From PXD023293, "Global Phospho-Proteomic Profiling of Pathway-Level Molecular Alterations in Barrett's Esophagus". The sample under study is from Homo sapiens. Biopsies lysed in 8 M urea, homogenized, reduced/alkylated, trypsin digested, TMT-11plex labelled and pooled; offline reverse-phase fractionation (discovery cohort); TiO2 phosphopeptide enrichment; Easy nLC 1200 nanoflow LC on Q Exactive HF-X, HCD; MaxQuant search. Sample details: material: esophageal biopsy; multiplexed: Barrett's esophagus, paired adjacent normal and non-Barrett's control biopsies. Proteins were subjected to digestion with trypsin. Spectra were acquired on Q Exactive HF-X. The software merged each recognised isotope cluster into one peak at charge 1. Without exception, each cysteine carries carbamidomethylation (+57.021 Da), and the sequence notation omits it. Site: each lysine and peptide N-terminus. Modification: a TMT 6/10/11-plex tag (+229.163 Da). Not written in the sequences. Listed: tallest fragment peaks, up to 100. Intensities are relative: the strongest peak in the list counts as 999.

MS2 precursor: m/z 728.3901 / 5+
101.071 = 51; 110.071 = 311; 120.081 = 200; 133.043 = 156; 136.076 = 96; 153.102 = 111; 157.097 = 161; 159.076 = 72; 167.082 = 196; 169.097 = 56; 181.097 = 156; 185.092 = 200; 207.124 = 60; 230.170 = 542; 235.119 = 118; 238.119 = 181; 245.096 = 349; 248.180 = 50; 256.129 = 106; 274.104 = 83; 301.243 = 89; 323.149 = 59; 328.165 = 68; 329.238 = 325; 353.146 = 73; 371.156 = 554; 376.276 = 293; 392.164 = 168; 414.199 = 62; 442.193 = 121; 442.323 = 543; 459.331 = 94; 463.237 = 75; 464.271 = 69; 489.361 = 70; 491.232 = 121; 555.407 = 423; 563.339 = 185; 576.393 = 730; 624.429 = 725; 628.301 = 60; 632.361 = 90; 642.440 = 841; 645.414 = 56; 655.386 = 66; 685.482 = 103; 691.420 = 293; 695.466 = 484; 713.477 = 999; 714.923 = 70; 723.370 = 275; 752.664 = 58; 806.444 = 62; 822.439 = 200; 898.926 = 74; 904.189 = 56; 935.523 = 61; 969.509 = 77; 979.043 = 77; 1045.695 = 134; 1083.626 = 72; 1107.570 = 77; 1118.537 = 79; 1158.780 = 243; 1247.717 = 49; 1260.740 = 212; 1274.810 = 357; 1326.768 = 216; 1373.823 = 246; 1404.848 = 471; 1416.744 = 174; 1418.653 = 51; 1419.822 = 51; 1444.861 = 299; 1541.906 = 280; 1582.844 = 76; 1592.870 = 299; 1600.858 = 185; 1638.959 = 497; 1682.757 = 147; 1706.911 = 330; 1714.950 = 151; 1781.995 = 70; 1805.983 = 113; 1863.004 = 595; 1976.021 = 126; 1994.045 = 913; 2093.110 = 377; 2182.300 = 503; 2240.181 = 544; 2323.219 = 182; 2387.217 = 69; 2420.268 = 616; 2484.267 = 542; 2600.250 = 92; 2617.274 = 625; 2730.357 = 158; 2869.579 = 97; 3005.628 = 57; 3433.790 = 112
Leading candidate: VIISAPSADAPM(+15.99)FVMGVNHEKYDN(+0.98)SLK
How sure: 0.50
Lower-ranked matches: VIISAPSADAP(+15.99)MFVMGVNHEKYDN(+0.98)SLK [0.30]; VIISAPSADAPMFVM(+15.99)GVNHEKYDN(+0.98)SLK [0.15]
Protein match: Glyceraldehyde-3-phosphate dehydrogenase (GAPDH, P04406)
Location: 119-145
Assignments for the leading candidate: y1 376.28, y2 489.36, y3 576.39, y4 691.42, y5 806.44, y6 969.51, y7 1326.77, y9 1592.87, y10 1706.91, y11 1805.98, y12 1863.00, y13 1994.05, y14 2093.11, y15 2240.18, y16 2387.22, y17 2484.27, b1 329.24, b2 442.32, b3 555.41, b4 642.44, b5 713.48, b9 1083.63, b22++ 1416.74, y13-H2O 1976.02, y16-CH4SO 2323.22, y17-CH4SO 2420.27, b4-H2O 624.43, b5-H2O 695.47, a1 301.24, a5 685.48, internal-GV 157.10, internal-SA 159.08, internal-PS-H2O 167.08, internal-AP 169.10, internal-PS 185.09, internal-SAP-H2O 238.12, internal-PM(+15.99) 245.10, internal-SAP 256.13, internal-SAD 274.10, internal-PSAD 371.16, internal-PM(+15.99)F 392.16, internal-PSADA 442.19, internal-PM(+15.99)FV 491.23, imm. H 110.07, imm. F 120.08, imm. Y 136.08, whole tag 230.17